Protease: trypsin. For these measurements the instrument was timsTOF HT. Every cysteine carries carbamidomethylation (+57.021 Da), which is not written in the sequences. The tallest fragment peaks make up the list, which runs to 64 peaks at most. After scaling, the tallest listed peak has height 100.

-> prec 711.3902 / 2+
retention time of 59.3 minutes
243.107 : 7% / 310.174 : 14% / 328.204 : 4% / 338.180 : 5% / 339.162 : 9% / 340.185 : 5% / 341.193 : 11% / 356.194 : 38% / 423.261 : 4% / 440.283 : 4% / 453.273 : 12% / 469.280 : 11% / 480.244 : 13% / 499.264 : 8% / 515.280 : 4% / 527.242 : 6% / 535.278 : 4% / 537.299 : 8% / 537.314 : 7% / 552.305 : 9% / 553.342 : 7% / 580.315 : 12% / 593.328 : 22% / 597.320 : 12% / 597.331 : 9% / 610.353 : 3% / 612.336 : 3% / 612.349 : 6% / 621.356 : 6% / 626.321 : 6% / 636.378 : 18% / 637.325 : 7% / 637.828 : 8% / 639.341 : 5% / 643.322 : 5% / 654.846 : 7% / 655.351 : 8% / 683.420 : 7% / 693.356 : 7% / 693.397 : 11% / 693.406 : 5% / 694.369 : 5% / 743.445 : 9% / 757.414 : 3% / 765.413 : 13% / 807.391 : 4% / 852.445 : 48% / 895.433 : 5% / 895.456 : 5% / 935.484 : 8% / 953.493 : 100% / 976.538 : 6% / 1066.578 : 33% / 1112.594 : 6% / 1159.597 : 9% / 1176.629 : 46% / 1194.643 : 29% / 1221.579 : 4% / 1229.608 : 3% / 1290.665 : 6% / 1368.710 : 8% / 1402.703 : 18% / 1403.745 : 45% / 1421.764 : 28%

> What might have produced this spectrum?
1) LNQLTSEVNLYK (prob. 99%)

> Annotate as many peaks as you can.
243.107 is int(NQ), 310.174 is y2, 328.204 is a3, 338.180 is b3-H2O, 339.162 is b3-NH3, 356.194 is b3, 423.261 is y3, 469.280 is b4, 537.299 is y4, 552.305 is b5-H2O, 636.378 is y5, 639.341 is b6-H2O, 654.846 is y11(2+), 655.351 is y11(2+) iso1, 765.413 is y6, 852.445 is y7, 935.484 is y8-H2O, 953.493 is y8, 1066.578 is y9, 1112.594 is b10, 1176.629 is y10-H2O, 1194.643 is y10, 1290.665 is y11-H2O, 1421.764 is p

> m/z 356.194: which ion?
m/z 356.194: b3, the first 3 residues (LNQ), charge 1+.

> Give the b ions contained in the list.
b3, b4 and b10.